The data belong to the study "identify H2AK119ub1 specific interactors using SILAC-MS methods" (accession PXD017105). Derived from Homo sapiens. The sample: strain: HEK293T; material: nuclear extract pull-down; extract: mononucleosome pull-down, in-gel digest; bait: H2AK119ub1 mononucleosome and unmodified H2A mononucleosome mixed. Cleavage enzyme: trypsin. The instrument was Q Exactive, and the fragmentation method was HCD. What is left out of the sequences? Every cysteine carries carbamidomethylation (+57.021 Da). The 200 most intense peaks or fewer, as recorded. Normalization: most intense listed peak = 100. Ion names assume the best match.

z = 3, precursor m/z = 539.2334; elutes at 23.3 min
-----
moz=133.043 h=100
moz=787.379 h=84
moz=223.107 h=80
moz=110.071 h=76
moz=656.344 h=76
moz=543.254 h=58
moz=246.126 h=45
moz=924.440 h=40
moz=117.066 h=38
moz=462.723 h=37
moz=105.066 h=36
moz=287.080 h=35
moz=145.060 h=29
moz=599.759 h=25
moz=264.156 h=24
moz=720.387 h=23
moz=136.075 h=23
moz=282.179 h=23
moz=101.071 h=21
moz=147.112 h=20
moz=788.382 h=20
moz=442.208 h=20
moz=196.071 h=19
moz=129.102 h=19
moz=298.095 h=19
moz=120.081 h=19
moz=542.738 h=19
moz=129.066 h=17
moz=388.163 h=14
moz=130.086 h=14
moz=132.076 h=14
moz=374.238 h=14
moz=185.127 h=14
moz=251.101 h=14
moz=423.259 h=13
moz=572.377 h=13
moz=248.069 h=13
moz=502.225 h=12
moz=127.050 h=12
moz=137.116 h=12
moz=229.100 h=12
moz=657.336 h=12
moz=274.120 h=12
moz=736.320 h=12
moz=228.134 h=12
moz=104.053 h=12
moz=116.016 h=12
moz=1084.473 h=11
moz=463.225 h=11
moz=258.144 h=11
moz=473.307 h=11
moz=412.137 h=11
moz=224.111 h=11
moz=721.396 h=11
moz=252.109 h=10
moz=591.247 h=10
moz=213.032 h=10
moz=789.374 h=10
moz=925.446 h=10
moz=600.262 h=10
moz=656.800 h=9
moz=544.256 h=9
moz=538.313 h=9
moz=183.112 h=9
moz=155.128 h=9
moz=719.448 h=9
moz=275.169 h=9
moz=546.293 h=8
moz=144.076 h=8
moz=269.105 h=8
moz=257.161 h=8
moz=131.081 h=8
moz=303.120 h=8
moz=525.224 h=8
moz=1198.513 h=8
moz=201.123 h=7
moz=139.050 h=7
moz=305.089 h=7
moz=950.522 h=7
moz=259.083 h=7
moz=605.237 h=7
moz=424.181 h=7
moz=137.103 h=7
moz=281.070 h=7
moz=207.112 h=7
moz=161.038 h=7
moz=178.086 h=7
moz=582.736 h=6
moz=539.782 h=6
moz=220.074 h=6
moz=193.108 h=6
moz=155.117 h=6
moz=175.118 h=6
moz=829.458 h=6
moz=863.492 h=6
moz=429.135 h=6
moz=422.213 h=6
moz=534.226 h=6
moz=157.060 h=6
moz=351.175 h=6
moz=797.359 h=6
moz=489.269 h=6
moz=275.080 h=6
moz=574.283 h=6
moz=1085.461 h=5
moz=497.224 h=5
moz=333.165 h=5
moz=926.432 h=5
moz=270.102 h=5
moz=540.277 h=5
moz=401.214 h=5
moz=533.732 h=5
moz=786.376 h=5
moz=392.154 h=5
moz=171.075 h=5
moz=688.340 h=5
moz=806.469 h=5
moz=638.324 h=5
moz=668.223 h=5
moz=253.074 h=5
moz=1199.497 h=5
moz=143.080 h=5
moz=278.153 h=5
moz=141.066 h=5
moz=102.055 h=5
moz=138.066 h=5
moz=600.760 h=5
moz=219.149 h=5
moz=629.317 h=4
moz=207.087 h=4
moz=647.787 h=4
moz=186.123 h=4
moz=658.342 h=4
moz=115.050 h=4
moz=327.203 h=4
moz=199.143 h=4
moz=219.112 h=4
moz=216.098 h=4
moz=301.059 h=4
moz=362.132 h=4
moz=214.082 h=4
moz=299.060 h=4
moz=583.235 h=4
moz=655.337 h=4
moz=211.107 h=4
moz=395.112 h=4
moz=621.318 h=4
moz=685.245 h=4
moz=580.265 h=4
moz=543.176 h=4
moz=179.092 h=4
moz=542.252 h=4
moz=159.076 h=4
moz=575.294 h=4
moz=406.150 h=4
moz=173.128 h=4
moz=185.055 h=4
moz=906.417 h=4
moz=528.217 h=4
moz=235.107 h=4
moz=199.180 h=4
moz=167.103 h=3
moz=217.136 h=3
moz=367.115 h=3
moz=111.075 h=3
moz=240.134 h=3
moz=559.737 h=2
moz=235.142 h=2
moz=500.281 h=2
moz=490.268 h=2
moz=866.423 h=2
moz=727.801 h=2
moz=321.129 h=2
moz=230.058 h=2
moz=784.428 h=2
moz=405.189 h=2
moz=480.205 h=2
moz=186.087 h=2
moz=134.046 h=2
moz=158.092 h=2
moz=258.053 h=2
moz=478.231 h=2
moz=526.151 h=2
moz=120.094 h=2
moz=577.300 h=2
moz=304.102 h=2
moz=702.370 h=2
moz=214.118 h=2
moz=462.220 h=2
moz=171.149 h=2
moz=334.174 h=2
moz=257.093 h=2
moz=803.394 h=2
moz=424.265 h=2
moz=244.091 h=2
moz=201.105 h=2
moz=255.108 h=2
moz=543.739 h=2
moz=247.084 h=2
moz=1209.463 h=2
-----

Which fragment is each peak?
- 185.127: y(1) +R(+10)
- 282.179: y(2) +P
- 442.208: y(3) +C
- 543.254: y(4) +T
- 656.344: y(5) +L
- 787.379: y(6) +M
- 924.440: y(7) +H
- 462.723: y(7)^2
- 1084.473: y(8) +C
- 542.738: y(8)^2
- 1198.513: y(9) +N
- 599.759: y(9)^2
- 736.320: y(11)^2 +CL
- 145.060: b(2) +GS
- 305.089: b(3) +C
- 638.324: y(5)-18
- 533.732: y(8)-18^2
- 534.226: y(8)-17^2
- 591.247: y(9)-17^2
- 647.787: y(10)-17^2
- 727.801: y(11)-17^2
- 127.050: b(2)-18
- 287.080: b(3)-18
- 406.150: b(7)-18^2
- 528.217: b(9)-18^2
- 117.066: a(2)
- 388.163: internal-CLN
- 412.137: internal-NCH
- 429.135: internal-CHM
- 525.224: internal-LNCH
- 543.176: internal-NCHM
- 104.053: M immonium
- 110.071: H immonium
- 133.043: C(cam) immonium
- 111.075: H immonium M+1
- 134.046: C(cam) immonium M+1
- 463.225: y(7)^2 M+1
- 544.256: y(4) M+1
- 600.262: y(9)^2 M+1
- 600.760: y(9)^2 M+2
- 788.382: y(6) M+1
- 925.446: y(7) M+1

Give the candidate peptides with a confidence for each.
GSCLNCHMLTCPR(+10)
Estimated probability: 99%

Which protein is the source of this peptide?
DNA-directed RNA polymerase I subunit RPA1 (POLR1A, O95602), residues 102 to 114.

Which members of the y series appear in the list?
y1, y2, y3, y4, y5, y6, y7, y8, y9 and y11.

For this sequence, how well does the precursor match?
The calculated m/z comes out at 539.2327, for an error of +1.3 ppm.